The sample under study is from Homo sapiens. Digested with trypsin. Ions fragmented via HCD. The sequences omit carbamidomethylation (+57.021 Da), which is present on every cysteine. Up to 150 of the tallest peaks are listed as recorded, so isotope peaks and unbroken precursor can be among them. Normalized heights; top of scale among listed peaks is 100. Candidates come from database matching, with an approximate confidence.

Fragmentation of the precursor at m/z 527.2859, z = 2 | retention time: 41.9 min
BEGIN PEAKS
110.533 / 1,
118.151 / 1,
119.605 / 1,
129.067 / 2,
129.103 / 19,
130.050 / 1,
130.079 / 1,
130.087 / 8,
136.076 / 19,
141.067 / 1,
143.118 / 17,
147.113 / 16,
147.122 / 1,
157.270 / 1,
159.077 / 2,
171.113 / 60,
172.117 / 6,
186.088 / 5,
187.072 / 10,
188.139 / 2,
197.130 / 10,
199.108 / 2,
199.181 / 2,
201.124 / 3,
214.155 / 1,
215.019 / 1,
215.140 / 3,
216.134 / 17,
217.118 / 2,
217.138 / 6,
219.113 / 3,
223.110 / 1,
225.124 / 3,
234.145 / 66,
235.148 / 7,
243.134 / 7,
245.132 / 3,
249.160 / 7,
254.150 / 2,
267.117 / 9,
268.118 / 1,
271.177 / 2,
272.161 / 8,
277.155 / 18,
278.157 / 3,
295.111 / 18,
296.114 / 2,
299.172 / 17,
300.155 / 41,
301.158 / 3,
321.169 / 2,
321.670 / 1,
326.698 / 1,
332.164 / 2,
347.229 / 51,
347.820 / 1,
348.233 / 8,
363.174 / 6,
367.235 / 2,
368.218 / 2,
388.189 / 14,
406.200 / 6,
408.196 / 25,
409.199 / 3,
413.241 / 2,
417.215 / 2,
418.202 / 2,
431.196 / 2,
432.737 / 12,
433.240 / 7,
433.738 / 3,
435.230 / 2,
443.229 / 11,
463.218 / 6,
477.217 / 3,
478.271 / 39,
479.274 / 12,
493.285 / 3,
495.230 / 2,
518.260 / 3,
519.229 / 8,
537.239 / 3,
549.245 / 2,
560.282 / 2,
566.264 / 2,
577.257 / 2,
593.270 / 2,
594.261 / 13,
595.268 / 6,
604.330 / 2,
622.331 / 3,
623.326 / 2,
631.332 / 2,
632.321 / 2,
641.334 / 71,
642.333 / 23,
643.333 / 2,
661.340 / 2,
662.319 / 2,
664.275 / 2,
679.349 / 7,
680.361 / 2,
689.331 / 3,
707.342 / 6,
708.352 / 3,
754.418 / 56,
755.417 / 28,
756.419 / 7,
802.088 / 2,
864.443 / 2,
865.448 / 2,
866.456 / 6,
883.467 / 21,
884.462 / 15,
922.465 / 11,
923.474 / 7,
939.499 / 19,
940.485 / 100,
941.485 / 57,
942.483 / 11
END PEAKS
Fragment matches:
940.485,y8
641.334,y5
234.145,y2
171.113,b2
941.485,y8 isotope
754.418,y6
347.229,y3
300.155,b3
478.271,y4
755.417,y6 isotope
408.196,internal LYM
642.333,y5 isotope
883.467,y7
129.103,y1-H2O
136.076,immonium Y
277.155,internal LY
295.111,internal YM
216.134,y2-H2O
143.118,a2
147.113,y1
479.274,y4 isotope
942.483,y8 2nd isotope
922.465,y8-H2O
187.072,internal GQ[Deamidated]
267.117,internal YM-CO
130.087,y1-NH3
348.233,y3 isotope
272.161,a3
756.419,y6 2nd isotope
249.160,internal LY-CO
243.134,internal Q[Deamidated]L
679.349,a6
235.148,y2 isotope
923.474,y8-H2O isotope
172.117,b2 isotope
217.138,internal MI-CO
707.342,b6
406.200,internal Q[Deamidated]LY
463.218,internal GQ[Deamidated]LY
301.158,b3 isotope
537.239,internal Q[Deamidated]LYM
409.199,internal LYM isotope
278.157,internal LY isotope
708.352,b6 isotope
689.331,b6-H2O
245.132,internal MI
201.124,internal IS
215.140,internal Q[Deamidated]L-CO
865.448,y7-H2O
643.333,y5 2nd isotope
623.326,y5-H2O
296.114,internal YM isotope
413.241,b4
217.118,y2-NH3
495.230,internal YMIS
332.164,internal MIS
159.077,internal GQ[Deamidated]-CO
321.169,y5++
268.118,internal YM-CO isotope
First choice: IGQ[Deamidated]LYMISK, probability 0.99
Modifications: deamidation on Q3 | Theoretical neutral mass: 1052.5576 Da | Precursor error: -0.4 ppm | Backbone bonds with an ion: 8 of 8 | Protein: Cytoplasmic phosphatidylinositol transfer protein 1 (PITPNC1, Q9UKF7) | Position in protein: 19-27 | Protein's organism: Homo sapiens | Order taken from the database: none